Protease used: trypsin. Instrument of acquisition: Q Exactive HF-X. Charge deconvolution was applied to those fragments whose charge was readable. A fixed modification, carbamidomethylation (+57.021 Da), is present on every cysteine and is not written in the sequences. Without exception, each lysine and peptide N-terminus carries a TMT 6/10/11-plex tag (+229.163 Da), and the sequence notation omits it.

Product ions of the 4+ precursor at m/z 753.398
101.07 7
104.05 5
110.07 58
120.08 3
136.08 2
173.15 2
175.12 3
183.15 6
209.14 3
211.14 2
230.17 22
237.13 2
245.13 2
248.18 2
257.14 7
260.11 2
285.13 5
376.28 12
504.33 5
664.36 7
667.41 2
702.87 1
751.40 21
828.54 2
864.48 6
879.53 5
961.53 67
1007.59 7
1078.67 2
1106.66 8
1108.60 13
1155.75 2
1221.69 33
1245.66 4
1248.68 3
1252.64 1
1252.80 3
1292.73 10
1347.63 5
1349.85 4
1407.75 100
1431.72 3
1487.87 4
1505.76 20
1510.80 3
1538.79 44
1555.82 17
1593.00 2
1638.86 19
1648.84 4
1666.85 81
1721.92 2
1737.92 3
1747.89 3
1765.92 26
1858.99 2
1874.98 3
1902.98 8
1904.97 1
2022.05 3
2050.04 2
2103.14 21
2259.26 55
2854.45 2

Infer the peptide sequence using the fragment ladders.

The 4+ precursor ion, m/z 753.398, has neutral mass 3009.563 Da.

Take water plus a proton (19.018) as the start and read the y series from the C-terminus:
y1 376.28: +357.26 = K(+229.16)
y2 504.33: +128.05 = Q
y3 664.36: +160.03 = C(+57.02)
y4 751.40: +87.04 = S
y5 864.48: +113.08 = L/I
y6 961.53: +97.05 = P
y7 1108.60: +147.07 = F
y8 1245.66: +137.06 = H
Beyond the last y ion, up to the whole peptide (MH+): 1764.91 = an open gap

The b series is read from the N-terminus and starts from a proton (1.007):
b 879.53: +878.52 = an open gap
b 1007.59: +128.06 = a gap that may be Q, or A + G (this step gives no order)
b 1106.66: +99.07 = V
b 1221.69: +115.03 = D
b 1292.73: +71.04 = A
b 1407.75: +115.02 = D
b 1538.79: +131.04 = M
b 1666.85: +128.06 = Q
b 1765.92: +99.07 = V
b 1902.98: +137.06 = H
b 2050.04: +147.06 = F

Partial sequence: (878.52 Da)(128.06 Da)VDADMQVHFPLSCQK. Leu and Ile weigh the same, so both are written L.

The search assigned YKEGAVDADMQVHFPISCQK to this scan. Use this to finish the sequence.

The gap of 878.52 is (tmt)-YK(tmt)E, calculated 878.527.
The gap of 128.06 is GA, calculated 128.059.
Its calculated mass is 3009.566 Da, and the precursor gives 3009.563.

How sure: firm
Ions assigned: 1407.75 [b9], 1666.85 [b11], 961.53 [y6], 110.07 [immonium H], 1538.79 [b10], 1221.69 [b7], 1765.92 [b12], 230.17 [tag ion], 751.40 [y4], 1638.86 [a11], 1108.60 [y7], 376.28 [y1], 1292.73 [b8], 1106.66 [b6], 1902.98 [b13], 1007.59 [b5], 257.14 [int(HF-CO)], 101.07 [immonium Q], 664.36 [y3], 183.15 [int(PI-CO)], 864.48 [y5], 285.13 [int(HF)], 879.53 [b3], 504.33 [y2], 104.05 [immonium M], 1245.66 [y8], 1648.84 [b11-H2O], 120.08 [immonium F], 1737.92 [a12], 2022.05 [a14], 1874.98 [a13], 209.14 [int(VH-CO)], 1510.80 [a10], 237.13 [int(VH)], 136.08 [immonium Y], 245.13 [int(FP)], 211.14 [int(PI)], 1078.67 [a6], 260.11 [int(MQ)], 2050.04 [b14]